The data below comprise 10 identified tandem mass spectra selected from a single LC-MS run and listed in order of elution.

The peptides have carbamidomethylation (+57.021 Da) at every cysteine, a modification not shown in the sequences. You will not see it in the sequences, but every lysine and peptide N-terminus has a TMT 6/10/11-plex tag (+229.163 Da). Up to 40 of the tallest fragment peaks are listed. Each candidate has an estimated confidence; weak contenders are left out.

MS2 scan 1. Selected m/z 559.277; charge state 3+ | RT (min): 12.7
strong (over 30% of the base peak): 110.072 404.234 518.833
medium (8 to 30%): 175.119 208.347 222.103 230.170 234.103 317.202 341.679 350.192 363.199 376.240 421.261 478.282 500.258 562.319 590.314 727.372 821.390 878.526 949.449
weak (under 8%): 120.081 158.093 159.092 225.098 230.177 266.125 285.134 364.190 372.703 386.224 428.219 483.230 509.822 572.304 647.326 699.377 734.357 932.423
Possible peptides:
- SSWHQSSFHSTR (0.99)
Interpreted peaks:
110.072: Imm-H
120.081: Imm-F
158.093: y1-NH3
159.092: Imm-W
175.119: y1
225.098: int HS
230.170: whole tag
266.125: int HQ
285.134: int FH
317.202: b1
363.199: y3
364.190: b4(2+)
376.240: a2
386.224: b2-H2O
404.234: b2
428.219: b5(2+)
483.230: y4-NH3
500.258: y4
562.319: a3
572.304: b3-H2O
590.314: b3
647.326: y5
699.377: a4
727.372: b4
734.357: y6
821.390: y7
932.423: y8-NH3
949.449: y8

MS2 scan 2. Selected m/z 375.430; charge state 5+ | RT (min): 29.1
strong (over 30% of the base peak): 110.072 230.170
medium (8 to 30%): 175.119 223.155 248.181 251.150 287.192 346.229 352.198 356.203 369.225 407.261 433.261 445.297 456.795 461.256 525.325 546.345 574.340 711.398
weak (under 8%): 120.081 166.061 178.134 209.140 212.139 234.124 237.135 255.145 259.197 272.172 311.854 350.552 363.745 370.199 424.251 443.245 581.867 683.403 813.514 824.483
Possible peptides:
- GSSLHLHVSKPPR (0.99)
Interpreted peaks:
110.072: Imm-H
175.119: y1
209.140: int HV-CO
223.155: int LH-CO
230.170: whole tag
237.135: int HV
251.150: int LH
255.145: y2-NH3
259.197: a1
272.172: y2
287.192: b1
346.229: a2
350.552: y7(3+)
352.198: y3-NH3
356.203: b5(2+)
363.745: y4(2+)
369.225: y3
407.261: y5(2+)
433.261: a3
443.245: b3-H2O
445.297: int SK
456.795: y6(2+)
461.256: b3
525.325: y7(2+)
546.345: a4
574.340: b4
581.867: y8(2+)
683.403: a5
711.398: b5
813.514: y5
824.483: b6

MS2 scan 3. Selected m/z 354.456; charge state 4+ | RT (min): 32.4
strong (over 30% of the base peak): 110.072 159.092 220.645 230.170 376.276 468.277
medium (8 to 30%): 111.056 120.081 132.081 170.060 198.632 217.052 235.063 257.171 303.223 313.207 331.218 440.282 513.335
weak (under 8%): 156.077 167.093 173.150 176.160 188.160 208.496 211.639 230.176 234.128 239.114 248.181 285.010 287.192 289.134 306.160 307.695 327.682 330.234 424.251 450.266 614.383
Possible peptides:
- THWFTHK (0.99)
Interpreted peaks:
110.072: Imm-H
120.081: Imm-F
159.092: Imm-W
230.170: whole tag
239.114: int TH
257.171: y2(2+)
303.223: a1
307.695: y3(2+)
327.682: b3(2+)
331.218: b1
376.276: y1
440.282: a2
450.266: b2-H2O
468.277: b2
513.335: y2
614.383: y3

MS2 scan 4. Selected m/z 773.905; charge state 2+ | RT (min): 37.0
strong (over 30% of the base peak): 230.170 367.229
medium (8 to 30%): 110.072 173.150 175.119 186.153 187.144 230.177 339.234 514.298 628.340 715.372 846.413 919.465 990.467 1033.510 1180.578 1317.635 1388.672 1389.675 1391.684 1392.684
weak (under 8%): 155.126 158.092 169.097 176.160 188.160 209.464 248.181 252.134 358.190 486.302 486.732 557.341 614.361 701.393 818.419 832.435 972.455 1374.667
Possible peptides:
- HFNSMSGPATLR (0.99)
Interpreted peaks:
110.072: Imm-H
158.092: y1-NH3
169.097: int PA
175.119: y1
230.170: whole tag
339.234: a1
367.229: b1
486.302: a2
486.732: b7-H2O(2+)
514.298: b2
557.341: y5
614.361: y6
628.340: b3
701.393: y7
715.372: b4
818.419: a5
832.435: y8
846.413: b5
919.465: y9
972.455: b7-H2O
990.467: b7
1033.510: y10
1180.578: y11

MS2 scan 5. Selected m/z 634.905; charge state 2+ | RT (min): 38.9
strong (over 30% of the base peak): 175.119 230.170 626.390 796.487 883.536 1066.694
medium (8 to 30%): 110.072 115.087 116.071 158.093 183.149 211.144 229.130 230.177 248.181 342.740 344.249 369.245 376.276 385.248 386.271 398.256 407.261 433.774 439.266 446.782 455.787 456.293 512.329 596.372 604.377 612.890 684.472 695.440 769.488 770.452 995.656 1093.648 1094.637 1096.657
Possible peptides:
- RLNVTPLAR (0.99)
Interpreted peaks:
158.093: y1-NH3
175.119: y1
183.149: int PL-CO
211.144: int PL
229.130: y2-NH3
230.170: whole tag
386.271: b1
398.256: b5-H2O(2+)
407.261: b5(2+)
439.266: y4-NH3
446.782: b6-H2O(2+)
455.787: b6(2+)
456.293: y4
512.329: b7(2+)
596.372: b3-NH3
626.390: prec-NH3(2+)
695.440: b4-NH3
770.452: y7
796.487: b5-NH3
883.536: y8

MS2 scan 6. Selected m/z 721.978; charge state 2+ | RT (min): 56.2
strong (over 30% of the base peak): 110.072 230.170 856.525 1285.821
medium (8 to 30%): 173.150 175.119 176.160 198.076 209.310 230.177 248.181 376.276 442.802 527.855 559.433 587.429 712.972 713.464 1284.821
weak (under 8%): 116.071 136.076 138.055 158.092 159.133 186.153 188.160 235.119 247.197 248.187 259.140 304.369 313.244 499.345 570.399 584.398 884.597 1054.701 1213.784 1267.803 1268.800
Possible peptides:
- KPLSLGITR (0.99)
Interpreted peaks:
158.092: y1-NH3
175.119: y1
230.170: whole tag
259.140: y2-NH3
442.802: b4(2+)
499.345: b5(2+)
527.855: b6(2+)
559.433: a1
584.398: b7(2+)
587.429: b1
712.972: prec-H2O(2+)
713.464: prec-NH3(2+)
856.525: y8
884.597: b4
1054.701: b6

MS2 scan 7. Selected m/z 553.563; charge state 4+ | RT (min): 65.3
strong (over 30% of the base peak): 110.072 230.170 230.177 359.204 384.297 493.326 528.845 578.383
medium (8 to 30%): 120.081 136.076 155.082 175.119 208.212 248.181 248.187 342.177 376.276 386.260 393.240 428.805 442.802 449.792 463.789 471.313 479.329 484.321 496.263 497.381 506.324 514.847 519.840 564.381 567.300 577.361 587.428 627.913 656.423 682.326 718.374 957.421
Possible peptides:
- KPSITAVVGSMDAHPSR (0.99)
Interpreted peaks:
110.072: Imm-H
175.119: y1
230.170: whole tag
342.177: y3-NH3
359.204: y3
386.260: b3(2+)
442.802: b4(2+)
484.321: b5-H2O(2+)
493.326: b5(2+)
496.263: y4
519.840: b6-H2O(2+)
528.845: b6(2+)
567.300: y5
578.383: b7(2+)
587.428: b1
627.913: b8(2+)
656.423: b9(2+)
682.326: y6
957.421: y9

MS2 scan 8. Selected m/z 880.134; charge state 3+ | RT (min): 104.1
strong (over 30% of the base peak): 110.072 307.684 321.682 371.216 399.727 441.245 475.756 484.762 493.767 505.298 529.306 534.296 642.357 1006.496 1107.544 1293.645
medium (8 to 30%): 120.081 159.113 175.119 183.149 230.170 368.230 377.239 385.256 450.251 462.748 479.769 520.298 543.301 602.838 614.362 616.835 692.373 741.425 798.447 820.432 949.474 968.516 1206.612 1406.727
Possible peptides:
- FQHVGTSVFLSVTGEQYGSPIR (0.99)
Interpreted peaks:
110.072: Imm-H
120.081: Imm-F
175.119: y1
230.170: whole tag
321.682: b3(2+)
368.230: y3-NH3
371.216: b4(2+)
377.239: b1
385.256: y3
399.727: b5(2+)
441.245: b6-H2O(2+)
450.251: b6(2+)
484.762: b7-H2O(2+)
493.767: b7(2+)
505.298: b2
529.306: y5
534.296: b8-H2O(2+)
543.301: b8(2+)
614.362: a3
616.835: b9(2+)
642.357: b3
692.373: y6
741.425: b4
798.447: b5
820.432: y7
949.474: y8
968.516: b7-H2O
1006.496: y9
1107.544: y10
1206.612: y11
1293.645: y12
1406.727: y13

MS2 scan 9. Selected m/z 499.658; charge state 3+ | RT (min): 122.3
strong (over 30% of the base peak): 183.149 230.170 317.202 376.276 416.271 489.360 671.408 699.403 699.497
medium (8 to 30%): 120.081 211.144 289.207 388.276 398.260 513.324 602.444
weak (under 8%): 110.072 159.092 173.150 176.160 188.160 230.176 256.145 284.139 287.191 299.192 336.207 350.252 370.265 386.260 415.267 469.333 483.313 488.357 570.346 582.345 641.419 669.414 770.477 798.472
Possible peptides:
- SVPWVPILK (0.99)
Interpreted peaks:
159.092: Imm-W
183.149: int PI-CO
211.144: int PI
230.170: whole tag
256.145: int PW-CO
284.139: int PW
289.207: a1
317.202: b1
350.252: y4(2+)
376.276: y1
388.276: a2
398.260: b2-H2O
416.271: b2
489.360: y2
513.324: b3
602.444: y3
671.408: a4
699.403: b4
699.497: y4
770.477: a5
798.472: b5

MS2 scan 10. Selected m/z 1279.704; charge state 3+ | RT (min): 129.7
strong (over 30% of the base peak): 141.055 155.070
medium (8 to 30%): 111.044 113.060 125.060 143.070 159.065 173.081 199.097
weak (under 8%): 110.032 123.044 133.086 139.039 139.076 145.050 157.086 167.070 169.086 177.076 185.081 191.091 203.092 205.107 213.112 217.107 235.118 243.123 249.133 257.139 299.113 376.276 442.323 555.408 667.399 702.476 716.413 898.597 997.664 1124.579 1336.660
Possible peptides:
- VLIFPVVQQFTEAFVQALQIPDGPTSDSGFK (0.90)
Interpreted peaks:
376.276: y1
442.323: b2
555.408: b3
667.399: y4
702.476: b4
898.597: b6
997.664: b7
1124.579: y9
1336.660: y11

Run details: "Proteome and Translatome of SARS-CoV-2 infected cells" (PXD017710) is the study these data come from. Material from Homo sapiens was analysed. Recorded for this sample: run type: fraction series; material: cells; fraction: 8. The peptides result from digestion with trypsin. Data were collected with HCD fragmentation on Q Exactive HF.